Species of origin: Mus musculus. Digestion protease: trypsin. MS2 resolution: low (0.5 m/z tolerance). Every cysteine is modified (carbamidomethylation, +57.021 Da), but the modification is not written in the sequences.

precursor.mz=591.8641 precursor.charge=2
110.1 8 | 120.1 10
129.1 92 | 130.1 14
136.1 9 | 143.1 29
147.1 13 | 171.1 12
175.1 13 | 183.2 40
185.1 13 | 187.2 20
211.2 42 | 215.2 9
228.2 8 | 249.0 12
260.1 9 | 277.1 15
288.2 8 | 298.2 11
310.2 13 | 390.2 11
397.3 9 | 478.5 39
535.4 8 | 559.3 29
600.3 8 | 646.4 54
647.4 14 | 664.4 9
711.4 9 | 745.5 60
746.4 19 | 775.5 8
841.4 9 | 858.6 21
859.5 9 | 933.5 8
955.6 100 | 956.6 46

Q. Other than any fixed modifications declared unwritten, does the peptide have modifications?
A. No reportable modification.

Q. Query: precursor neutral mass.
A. Applying (m/z − 1.00728) × 2 yields 1181.714 Da.

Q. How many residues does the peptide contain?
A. 11 amino acid residues.

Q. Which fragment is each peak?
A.
mz,ion
175.1,y1 +R
559.3,y5
646.4,y6 +S
745.5,y7 +V
858.6,y8 +L
955.6,y9 +P
478.5,y9 2+
228.2,b2 +KV
211.2,b2-NH3
647.4,y6 isotope
746.4,y7 isotope
859.5,y8 isotope
956.6,y9 isotope

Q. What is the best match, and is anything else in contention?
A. KVPLVSPISSR
Certainty: confident

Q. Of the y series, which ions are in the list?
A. y1, y5, y6, y7, y8 and y9.

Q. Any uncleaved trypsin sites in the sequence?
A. n = 1; after K1.